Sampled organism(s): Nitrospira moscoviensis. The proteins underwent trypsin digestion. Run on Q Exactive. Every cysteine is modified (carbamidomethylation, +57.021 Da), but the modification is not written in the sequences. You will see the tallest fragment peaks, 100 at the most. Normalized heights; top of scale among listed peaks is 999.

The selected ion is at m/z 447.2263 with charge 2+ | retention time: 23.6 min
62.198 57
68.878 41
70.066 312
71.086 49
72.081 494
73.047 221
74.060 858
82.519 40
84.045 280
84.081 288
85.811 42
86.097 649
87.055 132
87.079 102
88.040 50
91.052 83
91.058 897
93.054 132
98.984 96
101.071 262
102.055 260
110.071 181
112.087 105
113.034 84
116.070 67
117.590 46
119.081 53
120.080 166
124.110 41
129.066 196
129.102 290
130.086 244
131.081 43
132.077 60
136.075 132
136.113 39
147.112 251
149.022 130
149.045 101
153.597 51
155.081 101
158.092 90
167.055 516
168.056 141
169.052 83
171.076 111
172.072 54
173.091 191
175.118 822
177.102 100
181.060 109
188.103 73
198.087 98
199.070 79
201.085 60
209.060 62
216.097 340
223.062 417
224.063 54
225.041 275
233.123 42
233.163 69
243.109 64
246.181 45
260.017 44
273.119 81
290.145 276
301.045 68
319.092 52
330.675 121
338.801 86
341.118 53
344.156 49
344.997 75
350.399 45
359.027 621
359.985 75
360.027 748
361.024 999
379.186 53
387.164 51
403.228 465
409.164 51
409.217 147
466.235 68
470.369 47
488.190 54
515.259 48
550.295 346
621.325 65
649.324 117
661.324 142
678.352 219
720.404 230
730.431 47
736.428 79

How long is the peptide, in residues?
It contains 7 residues.

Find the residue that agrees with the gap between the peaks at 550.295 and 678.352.
The gap comes to 128.057. The residue that fits is glutamine (Q), residue mass 128.059.

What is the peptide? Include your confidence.
TNQFLDR
Probability: 99%

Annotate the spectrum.
a(1) at 74.060, y(1) at 175.118, imm. L/I at 86.097, y(3) at 403.228, y(4) at 550.295, b(2) at 216.097, imm. Q-NH3 at 84.045, y(2) at 290.145, imm. Q at 101.071, y(5) at 678.352, imm. F at 120.080, y(5)-NH3 at 661.324, imm. N at 87.055, y(5)-H2O(2+) at 330.675, imm. R-NH3 at 112.087, b(2)-H2O at 198.087, y(1)-NH3 at 158.092, y(2)-NH3 at 273.119, b(2)-NH3 at 199.070, a(2) at 188.103, imm. D at 88.040, b(3) at 344.156

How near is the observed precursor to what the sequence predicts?
With a calculated m/z of 447.2274, the error comes to -2.5 ppm.